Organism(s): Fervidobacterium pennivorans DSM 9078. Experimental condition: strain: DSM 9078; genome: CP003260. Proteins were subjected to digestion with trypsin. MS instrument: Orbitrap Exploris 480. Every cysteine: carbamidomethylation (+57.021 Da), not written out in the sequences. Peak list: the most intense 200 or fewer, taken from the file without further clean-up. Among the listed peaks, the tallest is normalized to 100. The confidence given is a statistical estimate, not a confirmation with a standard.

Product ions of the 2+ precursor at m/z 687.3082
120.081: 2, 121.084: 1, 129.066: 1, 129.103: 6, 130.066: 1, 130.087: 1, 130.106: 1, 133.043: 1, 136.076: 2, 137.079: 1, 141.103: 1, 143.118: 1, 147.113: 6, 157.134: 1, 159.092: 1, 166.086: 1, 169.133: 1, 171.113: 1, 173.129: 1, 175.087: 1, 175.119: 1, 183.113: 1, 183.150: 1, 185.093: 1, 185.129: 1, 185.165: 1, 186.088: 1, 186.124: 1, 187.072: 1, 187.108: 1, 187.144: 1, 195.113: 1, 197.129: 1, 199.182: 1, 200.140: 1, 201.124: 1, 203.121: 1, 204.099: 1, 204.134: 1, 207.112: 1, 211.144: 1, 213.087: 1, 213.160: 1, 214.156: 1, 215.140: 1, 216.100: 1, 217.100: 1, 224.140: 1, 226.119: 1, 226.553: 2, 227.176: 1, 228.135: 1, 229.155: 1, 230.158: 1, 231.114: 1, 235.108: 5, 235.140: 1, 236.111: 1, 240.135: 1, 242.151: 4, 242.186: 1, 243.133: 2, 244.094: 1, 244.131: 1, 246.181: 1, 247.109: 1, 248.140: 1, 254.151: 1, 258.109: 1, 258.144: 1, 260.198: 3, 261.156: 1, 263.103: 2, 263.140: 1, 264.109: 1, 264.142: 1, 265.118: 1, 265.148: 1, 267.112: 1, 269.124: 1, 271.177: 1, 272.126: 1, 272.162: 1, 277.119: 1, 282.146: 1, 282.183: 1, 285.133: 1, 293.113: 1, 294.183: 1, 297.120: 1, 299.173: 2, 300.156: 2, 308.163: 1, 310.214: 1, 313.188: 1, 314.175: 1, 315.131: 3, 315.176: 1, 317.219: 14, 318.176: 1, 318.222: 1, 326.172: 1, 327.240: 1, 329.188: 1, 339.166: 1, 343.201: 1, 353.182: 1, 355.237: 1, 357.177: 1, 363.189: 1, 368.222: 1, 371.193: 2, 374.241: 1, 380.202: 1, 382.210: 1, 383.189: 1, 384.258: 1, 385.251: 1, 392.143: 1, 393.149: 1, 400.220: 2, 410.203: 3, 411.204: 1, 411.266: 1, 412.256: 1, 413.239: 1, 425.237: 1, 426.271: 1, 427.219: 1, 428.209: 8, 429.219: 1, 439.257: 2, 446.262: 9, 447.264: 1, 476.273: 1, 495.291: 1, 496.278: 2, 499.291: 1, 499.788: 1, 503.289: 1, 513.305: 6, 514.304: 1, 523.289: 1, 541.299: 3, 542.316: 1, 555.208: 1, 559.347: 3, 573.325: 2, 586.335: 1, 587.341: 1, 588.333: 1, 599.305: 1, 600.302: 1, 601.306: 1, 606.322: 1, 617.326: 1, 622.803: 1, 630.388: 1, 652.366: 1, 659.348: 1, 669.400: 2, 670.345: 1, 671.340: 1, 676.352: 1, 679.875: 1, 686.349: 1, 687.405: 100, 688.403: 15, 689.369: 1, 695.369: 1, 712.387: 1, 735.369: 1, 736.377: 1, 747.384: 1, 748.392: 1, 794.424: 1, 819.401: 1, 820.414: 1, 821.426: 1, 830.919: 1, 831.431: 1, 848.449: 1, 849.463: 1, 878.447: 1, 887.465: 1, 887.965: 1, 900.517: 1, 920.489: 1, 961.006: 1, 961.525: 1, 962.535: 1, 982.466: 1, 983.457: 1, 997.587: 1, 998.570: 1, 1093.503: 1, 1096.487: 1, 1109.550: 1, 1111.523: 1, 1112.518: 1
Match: DFEYMANELNK (confidence 99%)
Mass error: +3.6 ppm
Matched intensity: 15%
Organism: Fervidobacterium pennivorans
Specificity: one end was not made by the enzyme
Peak annotations:
129.10 y1-H2O
147.11 y1
235.11 a2
410.20 y7^2+
315.13 internal-ANE
136.08 immonium Y
300.16 y5-H2O^2+
120.08 immonium F
263.10 b2
130.09 y1-NH3
982.47 y8
819.40 y7
339.17 internal-NEL-H2O
261.16 y2
392.14 b3
297.12 internal-ANE-H2O
670.35 y6-H2O
1111.52 y9
617.33 y5
357.18 internal-NEL
236.11 a2 iso1
671.34 y6-NH3
374.24 y3
130.11 y1-H2O iso1
244.13 y2-NH3
121.08 immonium F iso1
503.29 y4
393.15 b3 iso1
1112.52 y9 iso1
264.11 b2 iso1
137.08 immonium Y iso1
1093.50 y9-H2O
555.21 b4